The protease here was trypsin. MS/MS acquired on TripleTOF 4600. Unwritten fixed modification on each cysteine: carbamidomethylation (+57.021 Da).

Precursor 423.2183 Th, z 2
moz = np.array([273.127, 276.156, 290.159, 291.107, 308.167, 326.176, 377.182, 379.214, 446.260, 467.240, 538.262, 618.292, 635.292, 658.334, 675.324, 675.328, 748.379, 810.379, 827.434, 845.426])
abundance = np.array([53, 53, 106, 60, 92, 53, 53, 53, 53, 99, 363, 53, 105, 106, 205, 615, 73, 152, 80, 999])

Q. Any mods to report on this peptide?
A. No reportable modification.

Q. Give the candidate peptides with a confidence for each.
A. GLHAEYR, probability 0.95

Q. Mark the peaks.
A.
b3-H2O: 290.159
b3: 308.167
b4: 379.214
y4: 538.262
y5: 675.324
precursor: 845.426